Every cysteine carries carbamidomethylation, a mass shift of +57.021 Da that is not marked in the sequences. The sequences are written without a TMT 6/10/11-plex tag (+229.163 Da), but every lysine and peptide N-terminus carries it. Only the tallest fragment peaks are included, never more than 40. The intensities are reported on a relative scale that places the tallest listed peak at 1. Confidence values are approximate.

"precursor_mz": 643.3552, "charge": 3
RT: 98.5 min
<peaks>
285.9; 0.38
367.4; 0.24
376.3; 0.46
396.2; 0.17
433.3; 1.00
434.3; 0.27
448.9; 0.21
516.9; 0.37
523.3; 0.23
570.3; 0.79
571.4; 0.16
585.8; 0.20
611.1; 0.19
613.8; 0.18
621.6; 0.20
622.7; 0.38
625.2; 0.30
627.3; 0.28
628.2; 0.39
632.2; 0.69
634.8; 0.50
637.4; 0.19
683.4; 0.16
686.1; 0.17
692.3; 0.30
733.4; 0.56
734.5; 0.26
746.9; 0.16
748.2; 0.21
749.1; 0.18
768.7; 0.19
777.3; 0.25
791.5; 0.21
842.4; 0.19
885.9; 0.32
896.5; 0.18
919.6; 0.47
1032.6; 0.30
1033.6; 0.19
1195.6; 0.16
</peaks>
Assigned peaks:
mz,ion
285.9,y3++
367.4,y4++
376.3,y1
396.2,b4++
433.3,y2
434.3,y2 iso1
448.9,y5++
516.9,b6++
570.3,y3
571.4,y3 iso1
637.4,parent-H2O+++
692.3,b3 or y9++
733.4,y4
734.5,y4 iso1
748.2,b9++
777.3,b10++ or y10-NH3++
791.5,b4
896.5,y5
919.6,b5
1032.6,b6
1033.6,b6 iso1
1195.6,b7
Interpretation: EWFVQLYYHGK
Estimated probability: 0.99
Mods: only the fixed ones; Precursor error: +2.1 ppm; Matched intensity: 60%; Backbone bonds with an ion: 7 of 10; Protein match: Lysophosphatidic acid phosphatase type 6 (ACP6, Q9NPH0); Residues: 371-381; Organism: Homo sapiens; Stretches of unproven order: E1-V4

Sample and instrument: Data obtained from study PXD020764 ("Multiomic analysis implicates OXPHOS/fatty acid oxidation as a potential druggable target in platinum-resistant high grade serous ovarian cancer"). Origin (species): Homo sapiens. Experimental condition: material: cells; health: high grade serous ovarian cancer; extract: acetyl-lysine peptide enrichment (acetylome); multiplexed conditions: cell line pairs (platinum-sensitive and resistant), carboplatin 8 h, 24 h or vehicle, plus bridge channel. Protease for the digest: trypsin. Instrument and fragmentation method: Orbitrap Fusion, CID. Expect fragment mass errors of up to 0.5 m/z.